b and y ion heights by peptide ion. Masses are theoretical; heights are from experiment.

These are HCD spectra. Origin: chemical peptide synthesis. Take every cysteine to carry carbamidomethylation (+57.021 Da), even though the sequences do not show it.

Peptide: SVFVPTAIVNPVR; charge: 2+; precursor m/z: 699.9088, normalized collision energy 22
966.573/100 y9,
334.176/49 b3,
483.790/32 y9^2,
433.245/29 b4,
533.324/6 y10^2,
187.108/5 b2,
606.859/4 y11^2,
697.436/4 y6,
1065.641/4 y10,
1212.710/4 y11,
485.283/3 y4,
584.352/3 y5,
768.473/2 y7,
869.520/2 y8,
371.240/1 y3,
702.382/1 b7

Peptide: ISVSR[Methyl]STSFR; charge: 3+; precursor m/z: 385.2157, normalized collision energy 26
520.778/100 y9^2,
477.262/27 y8^2,
427.728/5 y7^2,
175.119/2 y1,
201.123/2 b2,
597.299/1 y5

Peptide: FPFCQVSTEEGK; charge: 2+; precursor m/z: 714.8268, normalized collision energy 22
641.293/100 y11^2,
1184.525/28 y10,
1037.457/27 y9,
592.766/26 y10^2,
204.134/20 y2,
1225.519/20 b10,
650.299/18 y6,
779.354/16 b6,
245.128/14 b2,
877.426/13 y8,
749.368/11 y7,
147.113/10 y1,
563.267/9 y5,
333.177/8 y3,
1096.477/8 b9,
552.228/6 b4,
680.286/6 b5,
967.434/6 b8,
392.197/5 b3,
1282.541/5 b11

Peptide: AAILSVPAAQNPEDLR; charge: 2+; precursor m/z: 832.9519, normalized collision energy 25
1110.554/100 y10,
256.166/13 b3,
555.781/12 y10^2,
369.250/8 b4,
1296.654/8 y12,
555.350/7 b6,
456.282/6 b5,
1209.622/5 y11,
288.203/4 y2,
605.315/3 y11^2,
629.325/3 y5,
743.368/3 y6,
871.427/3 y7,
705.373/2 y13^2,
942.464/2 y8,
1013.501/2 y9,
1409.738/1 y13

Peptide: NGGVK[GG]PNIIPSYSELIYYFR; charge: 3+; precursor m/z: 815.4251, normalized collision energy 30
1437.705/100 y11,
894.479/63 b8,
719.356/48 y11^2,
1007.563/42 b9,
648.314/39 y4,
761.398/27 y5,
1090.557/27 y8,
570.299/21 b5,
874.482/21 y6,
447.743/20 b8^2,
229.093/17 b3,
328.162/16 b4,
781.395/15 b7,
1253.620/12 y9,
1340.652/12 y10,
485.251/11 y3,
1003.525/11 y7,
175.119/8 y1,
172.072/7 b2,
322.187/4 y2,
775.898/4 y12^2,
1550.789/3 y12

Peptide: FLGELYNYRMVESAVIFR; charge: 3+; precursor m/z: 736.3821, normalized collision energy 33
973.993/100 y16^2,
880.961/23 y14^2,
824.419/19 y13^2,
1030.535/13 y17^2,
261.160/12 b2,
945.483/8 y15^2,
742.888/7 y12^2,
175.119/5 y1,
692.409/5 y6,
318.181/4 b3,
821.452/4 y7,
685.866/3 y11^2,
1051.560/3 y9,
435.271/2 y3,
447.224/2 b4,
534.340/2 y4,
920.520/2 y8,
604.334/1 y10^2,
605.377/1 y5

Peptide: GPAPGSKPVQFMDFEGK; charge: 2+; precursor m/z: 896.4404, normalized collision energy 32
783.885/100 y14^2,
1197.561/89 y10,
204.134/46 y2,
155.081/39 b2,
480.245/33 y4,
226.119/22 b3,
1566.762/19 y14,
595.272/16 y5,
333.177/15 y3,
147.113/14 y1,
873.381/14 y7,
726.313/11 y6,
819.403/8 y15^2,
1312.635/8 b13,
467.225/7 b6,
1001.440/7 y8,
1637.799/7 y15,
1469.709/6 y13,
1588.746/6 b15,
656.821/5 b13^2,
735.358/5 y13^2,
919.500/5 b10,
1100.508/5 y9,
1325.656/5 y11,
323.171/4 b4,
791.441/4 b9,
1459.704/4 b14,
380.193/3 b5,
730.356/3 b14^2,
867.930/3 y16^2,
1412.688/3 y12

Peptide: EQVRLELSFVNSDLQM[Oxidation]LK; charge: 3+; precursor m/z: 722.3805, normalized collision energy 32
964.477/100 y8,
1102.589/90 b9,
955.521/71 b8,
850.434/60 y7,
648.375/34 y5,
763.402/33 y6,
755.405/26 b6,
407.232/25 y3,
868.489/23 b7,
1201.658/22 b10,
1063.545/21 y9,
535.291/20 y4,
147.113/19 y1,
478.264/15 b8^2,
260.197/14 y2,
258.108/8 b2,
551.798/6 b9^2,
626.362/6 b5,
357.177/5 b3,
434.748/5 b7^2,
482.742/5 y8^2,
513.278/4 b4,
954.517/4 y16^2,
378.206/3 b6^2,
532.276/3 y9^2,
601.332/3 b10^2,
658.354/3 b11^2,
1210.614/3 y10,
1297.646/3 y11,
1315.700/3 b11,
701.870/1 b12^2,
904.982/1 y15^2

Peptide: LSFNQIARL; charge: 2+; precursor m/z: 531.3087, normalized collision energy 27
714.426/100 y6,
861.494/85 y7,
948.526/83 y8,
472.324/75 y4,
600.383/60 y5,
359.240/59 y3,
201.123/57 b2,
431.251/43 y7^2,
465.761/25 b8^2,
288.203/24 y2,
462.235/13 b4,
474.767/13 y8^2,
774.414/9 b7

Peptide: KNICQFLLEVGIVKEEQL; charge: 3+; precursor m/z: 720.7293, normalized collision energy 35
904.471/100 b7,
791.387/81 b6,
646.341/64 y5,
915.515/62 y8,
745.409/54 y6,
1146.598/45 b9,
644.318/44 b5,
1017.555/39 b8,
132.102/36 y1,
396.197/23 b6^2,
452.739/23 b7^2,
356.229/18 b3,
858.493/17 y7,
1014.583/16 y9,
516.260/14 b4,
260.160/13 y2,
573.802/11 b9^2,
322.663/10 b5^2,
1302.688/10 b11,
951.014/7 b16^2,
1143.626/7 y10,
651.847/6 b11^2,
1245.666/4 b10,
518.246/3 y4,
623.337/3 b10^2,
1256.710/3 y11

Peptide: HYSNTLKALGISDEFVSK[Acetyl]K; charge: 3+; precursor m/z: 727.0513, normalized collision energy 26
1151.594/100 y10,
940.012/99 y17^2,
981.489/92 y8,
458.238/76 b8^2,
716.336/66 b6,
301.130/59 b2,
1021.544/52 y18^2,
514.780/50 b9^2,
894.457/45 y7,
1264.678/37 y11,
404.250/35 y3,
1335.715/28 y12,
147.113/25 y1,
599.833/24 b11^2,
700.862/23 b13^2,
1094.573/22 y9,
765.383/18 b14^2,
317.218/17 y2,
844.431/17 b7,
603.252/16 b5,
888.452/16 b16^2,
779.430/15 y6,
732.409/14 y13^2,
838.918/14 b15^2,
643.349/13 b12^2,
650.387/13 y5,
503.319/12 y4,
543.291/11 b10^2,
931.968/10 b17^2,
502.204/4 b4,
547.790/3 y9^2

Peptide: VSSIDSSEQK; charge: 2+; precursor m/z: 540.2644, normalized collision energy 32
693.305/100 y6,
893.421/49 y8,
980.453/49 y9,
578.278/30 y5,
187.108/22 b2,
806.389/20 y7,
147.113/12 y1,
275.171/11 y2,
274.140/7 b3,
491.246/4 y4,
490.730/3 y9^2